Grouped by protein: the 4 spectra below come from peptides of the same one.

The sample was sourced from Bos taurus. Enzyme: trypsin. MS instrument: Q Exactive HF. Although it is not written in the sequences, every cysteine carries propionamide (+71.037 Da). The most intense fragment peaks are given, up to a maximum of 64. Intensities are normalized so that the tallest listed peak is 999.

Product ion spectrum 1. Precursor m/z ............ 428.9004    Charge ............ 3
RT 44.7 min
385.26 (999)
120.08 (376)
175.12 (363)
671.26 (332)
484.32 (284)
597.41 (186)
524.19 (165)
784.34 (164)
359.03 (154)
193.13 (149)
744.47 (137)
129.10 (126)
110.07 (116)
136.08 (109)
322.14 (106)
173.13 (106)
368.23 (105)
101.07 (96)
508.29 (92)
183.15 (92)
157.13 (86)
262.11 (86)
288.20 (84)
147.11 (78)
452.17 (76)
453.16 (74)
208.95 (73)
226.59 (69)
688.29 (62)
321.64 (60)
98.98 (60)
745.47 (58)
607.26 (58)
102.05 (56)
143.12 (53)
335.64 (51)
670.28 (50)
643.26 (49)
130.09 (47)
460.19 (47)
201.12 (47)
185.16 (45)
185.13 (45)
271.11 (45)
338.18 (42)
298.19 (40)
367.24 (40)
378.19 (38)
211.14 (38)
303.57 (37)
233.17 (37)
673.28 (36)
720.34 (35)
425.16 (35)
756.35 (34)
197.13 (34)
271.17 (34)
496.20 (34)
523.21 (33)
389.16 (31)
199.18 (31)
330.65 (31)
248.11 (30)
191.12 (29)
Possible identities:
  QGM(ox)HAFIVPIR (99%)
Identified fragments:
* 101.07 = a1
* 110.07 = imm. H
* 120.08 = imm. F
* 175.12 = y1
* 183.15 = internal-PI-CO
* 193.13 = y3++
* 197.13 = internal-VP
* 211.14 = internal-PI
* 226.59 = b4-H2O++
* 262.11 = b5-H2O++
* 271.11 = b5++
* 271.17 = y2-NH3
* 288.20 = y2
* 335.64 = b6-H2O++
* 367.24 = y3-H2O
* 368.23 = y3-NH3
* 385.26 = y3
* 452.17 = b4-H2O
* 453.16 = b4-NH3
* 484.32 = y4
* 523.21 = b5-H2O
* 524.19 = b5-NH3
* 597.41 = y5
* 670.28 = b6-H2O
* 671.26 = b6-NH3
* 688.29 = b6
* 744.47 = y6
* 784.34 = b7-NH3

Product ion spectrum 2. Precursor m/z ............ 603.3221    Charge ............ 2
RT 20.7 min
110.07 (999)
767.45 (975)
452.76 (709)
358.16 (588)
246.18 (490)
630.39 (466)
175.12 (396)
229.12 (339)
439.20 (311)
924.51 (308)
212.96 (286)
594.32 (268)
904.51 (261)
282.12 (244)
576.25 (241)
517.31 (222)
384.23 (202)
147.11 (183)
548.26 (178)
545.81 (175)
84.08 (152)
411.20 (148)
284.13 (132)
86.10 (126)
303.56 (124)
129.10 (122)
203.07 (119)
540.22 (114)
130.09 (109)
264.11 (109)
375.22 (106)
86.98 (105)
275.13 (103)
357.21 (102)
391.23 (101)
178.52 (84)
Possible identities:
  DSVHHLQTLR (99%)
Identified fragments:
* 86.10 = imm. L/I
* 110.07 = imm. H
* 175.12 = y1
* 203.07 = b2
* 275.13 = internal-HH
* 284.13 = b3-H2O
* 375.22 = y6-H2O++
* 384.23 = y6++
* 411.20 = a4
* 439.20 = b4
* 452.76 = y7++
* 517.31 = y4
* 545.81 = y9++
* 548.26 = a5
* 576.25 = b5
* 594.32 = parent-H2O++
* 630.39 = y5
* 767.45 = y6
* 904.51 = y7

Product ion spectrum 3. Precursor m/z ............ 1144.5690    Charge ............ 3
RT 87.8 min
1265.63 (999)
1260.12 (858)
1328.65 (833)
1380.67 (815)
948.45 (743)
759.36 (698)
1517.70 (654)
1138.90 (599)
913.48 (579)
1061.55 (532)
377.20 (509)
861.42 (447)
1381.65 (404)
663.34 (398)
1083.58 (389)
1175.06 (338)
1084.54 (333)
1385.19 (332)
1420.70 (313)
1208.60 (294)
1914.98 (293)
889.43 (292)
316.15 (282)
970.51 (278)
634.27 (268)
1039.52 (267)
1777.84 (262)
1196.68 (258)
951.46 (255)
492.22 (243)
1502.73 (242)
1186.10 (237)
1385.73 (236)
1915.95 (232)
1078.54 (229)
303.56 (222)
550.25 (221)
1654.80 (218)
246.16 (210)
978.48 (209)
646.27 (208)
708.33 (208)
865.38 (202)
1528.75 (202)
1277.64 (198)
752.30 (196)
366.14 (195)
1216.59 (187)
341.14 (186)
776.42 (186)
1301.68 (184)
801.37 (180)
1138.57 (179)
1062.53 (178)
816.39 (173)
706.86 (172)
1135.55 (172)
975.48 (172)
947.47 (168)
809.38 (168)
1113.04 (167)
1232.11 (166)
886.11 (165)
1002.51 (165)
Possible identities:
  LSDLYALHGILTNAGDFLHDGFLSGAQIDMAR (99%)
Identified fragments:
* 246.16 = y2
* 316.15 = b3
* 377.20 = y3
* 492.22 = y4
* 663.34 = b6
* 759.36 = y14++
* 776.42 = b7
* 861.42 = y8
* 889.43 = y16++
* 913.48 = b8
* 948.45 = y9
* 970.51 = b9
* 975.48 = y18++
* 1039.52 = y29+++
* 1061.55 = y10
* 1083.58 = b10
* 1138.57 = parent-H2O+++
* 1138.90 = parent-NH3+++
* 1175.06 = y22++
* 1186.10 = b22++
* 1196.68 = b11
* 1208.60 = y11
* 1260.12 = y24++
* 1265.63 = y12
* 1277.64 = b24-NH3++
* 1328.65 = y25++
* 1380.67 = y13
* 1385.19 = y26++
* 1420.70 = y27++
* 1517.70 = y14
* 1777.84 = y16
* 1914.98 = b18

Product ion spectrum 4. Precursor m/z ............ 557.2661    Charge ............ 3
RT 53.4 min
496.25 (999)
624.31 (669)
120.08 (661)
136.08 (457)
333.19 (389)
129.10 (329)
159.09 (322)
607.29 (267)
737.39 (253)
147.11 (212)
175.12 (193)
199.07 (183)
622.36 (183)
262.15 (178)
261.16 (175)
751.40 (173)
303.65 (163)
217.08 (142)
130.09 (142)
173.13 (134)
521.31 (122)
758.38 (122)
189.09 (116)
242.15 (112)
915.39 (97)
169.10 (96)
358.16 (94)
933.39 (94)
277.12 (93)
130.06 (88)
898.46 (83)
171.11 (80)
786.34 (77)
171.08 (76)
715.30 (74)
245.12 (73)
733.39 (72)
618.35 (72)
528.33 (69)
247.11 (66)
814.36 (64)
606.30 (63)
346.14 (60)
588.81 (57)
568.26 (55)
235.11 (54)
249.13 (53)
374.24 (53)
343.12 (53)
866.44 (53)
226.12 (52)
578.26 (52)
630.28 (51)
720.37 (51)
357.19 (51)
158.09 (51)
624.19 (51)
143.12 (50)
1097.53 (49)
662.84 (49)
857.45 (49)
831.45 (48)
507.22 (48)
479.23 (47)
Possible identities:
  LGWSEGSSELQYASR (99%)
Identified fragments:
* 136.08 = imm. Y
* 143.12 = a2
* 158.09 = y1-NH3
* 159.09 = imm. W
* 171.11 = b2
* 175.12 = y1
* 235.11 = internal-YA
* 242.15 = internal-LQ
* 245.12 = y2-NH3
* 262.15 = y2
* 303.65 = y5-H2O++
* 333.19 = y3
* 357.19 = b3
* 479.23 = y4-NH3
* 496.25 = y4
* 606.30 = y5-H2O
* 607.29 = y5-NH3
* 624.31 = y5
* 630.28 = b6
* 720.37 = y6-NH3
* 737.39 = y6
* 786.34 = b8-H2O
* 866.44 = y7
* 915.39 = b9-H2O
* 933.39 = b9
Looks chimeric with: ESFETFINK [z=2] - y1 147.11, b2 217.08, y2 261.16, y3 374.24, y4 521.31, y5 622.36, y6 751.40, y7 898.46

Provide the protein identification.
Acyl-coenzyme A oxidase (ACOX2, A0AAA9TCA5).

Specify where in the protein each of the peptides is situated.
LGWSEGSSELQYASR (95-109), QGMHAFIVPIR (216-226), DSVHHLQTLR (514-523), LSDLYALHGILTNAGDFLHDGFLSGAQIDMAR (576-607).

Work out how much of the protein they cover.
68 out of 682 residues (10%).